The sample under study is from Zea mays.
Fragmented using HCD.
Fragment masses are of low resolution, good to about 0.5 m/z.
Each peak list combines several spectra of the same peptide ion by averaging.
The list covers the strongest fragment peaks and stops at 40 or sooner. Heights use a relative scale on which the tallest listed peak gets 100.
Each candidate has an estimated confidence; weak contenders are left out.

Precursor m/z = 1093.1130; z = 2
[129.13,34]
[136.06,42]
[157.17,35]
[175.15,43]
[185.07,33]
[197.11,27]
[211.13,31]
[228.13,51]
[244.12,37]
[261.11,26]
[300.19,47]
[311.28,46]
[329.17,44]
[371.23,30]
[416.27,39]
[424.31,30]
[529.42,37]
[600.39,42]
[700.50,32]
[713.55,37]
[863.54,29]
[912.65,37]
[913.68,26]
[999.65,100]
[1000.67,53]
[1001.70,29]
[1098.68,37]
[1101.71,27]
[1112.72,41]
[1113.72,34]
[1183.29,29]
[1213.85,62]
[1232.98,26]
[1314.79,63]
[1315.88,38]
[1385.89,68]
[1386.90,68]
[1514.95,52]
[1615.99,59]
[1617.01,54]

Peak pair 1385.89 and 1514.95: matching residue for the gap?
Delta = 129.06; match: glutamate (E) (residue mass 129.04).

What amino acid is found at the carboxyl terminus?
Arginine, R.

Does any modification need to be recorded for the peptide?
No, there is none to report.

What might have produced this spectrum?
VQTLQTEATTLSAQLALLQR
ID confidence: 99%
Runners-up: nothing close

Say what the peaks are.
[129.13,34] [n/a]
[136.06,42] [n/a]
[157.17,35] [y1-H2O]
[175.15,43] [y1]
[185.07,33] [n/a]
[197.11,27] [n/a]
[211.13,31] [b2-NH3]
[228.13,51] [b2]
[244.12,37] [n/a]
[261.11,26] [n/a]
[300.19,47] [n/a]
[311.28,46] [b3-H2O]
[329.17,44] [b3]
[371.23,30] [n/a]
[416.27,39] [y3]
[424.31,30] [b4-H2O]
[529.42,37] [y4]
[600.39,42] [y5]
[700.50,32] [n/a]
[713.55,37] [y6]
[863.54,29] [y16-H2O²⁺]
[912.65,37] [y8]
[913.68,26] [y8 13C]
[999.65,100] [y9]
[1000.67,53] [y9 13C]
[1001.70,29] [n/a]
[1098.68,37] [n/a]
[1101.71,27] [n/a]
[1112.72,41] [y10]
[1113.72,34] [y10 13C]
[1183.29,29] [n/a]
[1213.85,62] [y11]
[1232.98,26] [n/a]
[1314.79,63] [y12]
[1315.88,38] [y12 13C]
[1385.89,68] [y13]
[1386.90,68] [y13 13C]
[1514.95,52] [y14]
[1615.99,59] [y15]
[1617.01,54] [y15 13C]

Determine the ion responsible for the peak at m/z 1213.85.
The peak at m/z 1213.85 is the ion y11, which here means the last 11 residues (TLSAQLALLQR), charge 1+.

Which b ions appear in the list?
b2 and b3.

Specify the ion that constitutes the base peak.
The peak at m/z 999.65 is the ion y9, which here means the last 9 residues (SAQLALLQR), charge 1+.